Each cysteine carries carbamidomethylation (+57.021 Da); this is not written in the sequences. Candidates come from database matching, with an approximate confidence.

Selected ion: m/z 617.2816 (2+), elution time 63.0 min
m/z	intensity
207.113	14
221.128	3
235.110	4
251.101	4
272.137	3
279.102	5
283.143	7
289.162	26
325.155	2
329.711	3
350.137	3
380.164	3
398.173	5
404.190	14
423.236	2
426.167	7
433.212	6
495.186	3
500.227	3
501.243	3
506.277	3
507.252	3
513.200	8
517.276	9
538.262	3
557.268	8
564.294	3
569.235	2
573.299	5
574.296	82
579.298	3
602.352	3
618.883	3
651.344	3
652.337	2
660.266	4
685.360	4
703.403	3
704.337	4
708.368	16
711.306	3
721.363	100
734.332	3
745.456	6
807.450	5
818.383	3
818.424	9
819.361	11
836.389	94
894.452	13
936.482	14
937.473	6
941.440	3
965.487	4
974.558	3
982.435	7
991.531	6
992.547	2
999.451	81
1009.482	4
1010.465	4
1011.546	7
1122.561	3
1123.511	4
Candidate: SFYDFGLDNR - confident
Chemical formula: C56H76N14O18 | Precursor mass error: +2.0 ppm | Explained intensity: 73% | Bonds covered: 7 of 9 | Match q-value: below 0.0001 | Precursor neutral mass: 1232.549 Da | Order not fixed by the main ion series: S1-F2, N9-R10
Interpreted peaks: 207.113 = a2, 235.110 = b2, 272.137 = y2-NH3, 289.162 = y2, 380.164 = b3-H2O, 398.173 = b3, 404.190 = y3, 426.167 = internal FYD, 433.212 = internal DFGL, 495.186 = b4-H2O, 500.227 = y8++, 513.200 = b4, 517.276 = y4, 557.268 = y5-NH3, 574.296 = y5, 660.266 = b5, 704.337 = y6-NH3, 721.363 = y6, 818.383 = y7-H2O, 819.361 = y7-NH3, 836.389 = y7, 982.435 = y8-NH3, 999.451 = y8

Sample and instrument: Source organism: Adineta vaga. Protease: trypsin. The data come from timsTOF Pro.